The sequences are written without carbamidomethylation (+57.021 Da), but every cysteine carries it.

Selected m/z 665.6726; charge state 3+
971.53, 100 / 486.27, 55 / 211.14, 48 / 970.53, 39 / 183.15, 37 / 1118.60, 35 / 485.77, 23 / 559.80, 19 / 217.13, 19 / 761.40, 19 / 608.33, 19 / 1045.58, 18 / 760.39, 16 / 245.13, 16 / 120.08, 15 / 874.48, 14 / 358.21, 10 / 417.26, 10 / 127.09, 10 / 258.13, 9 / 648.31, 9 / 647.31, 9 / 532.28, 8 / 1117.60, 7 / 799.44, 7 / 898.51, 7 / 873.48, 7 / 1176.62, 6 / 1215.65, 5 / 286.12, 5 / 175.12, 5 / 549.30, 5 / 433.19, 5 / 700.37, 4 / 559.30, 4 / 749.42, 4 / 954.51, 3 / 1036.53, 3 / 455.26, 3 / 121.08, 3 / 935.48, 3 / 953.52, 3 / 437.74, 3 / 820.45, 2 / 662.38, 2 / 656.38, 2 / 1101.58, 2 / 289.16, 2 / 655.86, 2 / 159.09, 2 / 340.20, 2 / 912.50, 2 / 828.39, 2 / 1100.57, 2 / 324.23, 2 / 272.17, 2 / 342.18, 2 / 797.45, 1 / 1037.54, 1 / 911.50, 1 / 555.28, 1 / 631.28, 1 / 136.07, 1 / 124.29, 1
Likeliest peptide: QKEFDPTITDASLSLSSR (0.90)
Modifications: none
Monoisotopic mass: 1993.9956 Da
Error: +0.2 ppm
Matched intensity: 7%
Cleavages seen: 7 of 17
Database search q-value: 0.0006
Neutral mass: 1993.996 Da
Stretches of unproven order: Q1-I8, S14-S17
Marked peaks: 120.08 b2-H2O(2+) | 358.21 a3 | 175.12 y1 | 549.30 y5 | 749.42 y7 | 1036.53 y10 | 935.48 y9 | 820.45 y8 | 662.38 y6 | 828.39 b7-H2O

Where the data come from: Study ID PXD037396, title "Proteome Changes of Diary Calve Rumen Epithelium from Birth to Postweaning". Taxonomy: Bos taurus. Sample conditions: strain: Holstein; material: rumen epithelium. The peptides result from digestion with trypsin. Which instrument and fragmentation? Q Exactive HF and HCD.